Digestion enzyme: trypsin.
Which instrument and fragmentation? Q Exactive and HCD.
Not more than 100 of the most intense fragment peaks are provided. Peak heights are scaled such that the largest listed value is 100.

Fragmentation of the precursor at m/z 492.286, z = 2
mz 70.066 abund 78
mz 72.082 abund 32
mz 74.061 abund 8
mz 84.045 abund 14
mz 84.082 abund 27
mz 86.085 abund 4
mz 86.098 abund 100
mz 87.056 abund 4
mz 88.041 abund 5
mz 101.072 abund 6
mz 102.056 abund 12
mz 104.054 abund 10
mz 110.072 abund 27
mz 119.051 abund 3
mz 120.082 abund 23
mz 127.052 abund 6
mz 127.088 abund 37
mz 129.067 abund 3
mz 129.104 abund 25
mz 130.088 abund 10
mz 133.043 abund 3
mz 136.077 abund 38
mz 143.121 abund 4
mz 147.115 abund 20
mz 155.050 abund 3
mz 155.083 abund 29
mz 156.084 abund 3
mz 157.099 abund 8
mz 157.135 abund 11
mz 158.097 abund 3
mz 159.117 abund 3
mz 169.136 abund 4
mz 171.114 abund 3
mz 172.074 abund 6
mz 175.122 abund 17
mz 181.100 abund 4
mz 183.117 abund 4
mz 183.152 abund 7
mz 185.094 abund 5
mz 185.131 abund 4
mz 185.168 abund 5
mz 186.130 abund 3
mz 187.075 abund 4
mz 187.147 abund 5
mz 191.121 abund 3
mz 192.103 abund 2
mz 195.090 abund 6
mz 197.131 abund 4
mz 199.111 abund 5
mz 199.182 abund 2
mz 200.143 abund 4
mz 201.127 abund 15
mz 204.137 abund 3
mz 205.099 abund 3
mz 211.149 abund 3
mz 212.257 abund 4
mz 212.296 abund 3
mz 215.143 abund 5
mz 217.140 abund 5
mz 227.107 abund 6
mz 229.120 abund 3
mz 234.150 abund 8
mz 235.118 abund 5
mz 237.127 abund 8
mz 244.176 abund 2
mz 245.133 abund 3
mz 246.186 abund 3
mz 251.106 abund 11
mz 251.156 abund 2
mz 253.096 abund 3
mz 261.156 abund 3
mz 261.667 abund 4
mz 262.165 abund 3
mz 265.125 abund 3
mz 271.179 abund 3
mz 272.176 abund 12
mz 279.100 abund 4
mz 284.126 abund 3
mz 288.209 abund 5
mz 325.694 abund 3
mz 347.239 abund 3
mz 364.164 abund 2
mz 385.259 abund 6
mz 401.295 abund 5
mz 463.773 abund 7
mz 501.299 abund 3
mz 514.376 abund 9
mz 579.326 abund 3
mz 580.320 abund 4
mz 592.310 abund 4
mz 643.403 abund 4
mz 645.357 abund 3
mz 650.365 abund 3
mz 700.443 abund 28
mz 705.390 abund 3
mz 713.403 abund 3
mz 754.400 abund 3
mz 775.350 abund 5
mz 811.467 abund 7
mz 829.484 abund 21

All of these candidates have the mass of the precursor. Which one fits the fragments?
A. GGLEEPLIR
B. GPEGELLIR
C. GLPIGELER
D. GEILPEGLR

Answer: B
The number of matched b and y ions is 4 for A, 9 for B, 3 for C and 4 for D.

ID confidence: high, 99%
What each peak is: 70.066 -> imm(P) | 84.045 -> imm(E-H2O) | 86.098 -> imm(L/I) | 102.056 -> imm(E) | 127.088 -> a2 | 155.083 -> b2 | 156.084 -> b2 M+1 | 158.097 -> y1-NH3 | 175.122 -> y1 | 271.179 -> y2-NH3 | 284.126 -> b3 | 288.209 -> y2 | 401.295 -> y3 | 463.773 -> y8^2+ | 514.376 -> y4 | 700.443 -> y6 | 811.467 -> y7-H2O | 829.484 -> y7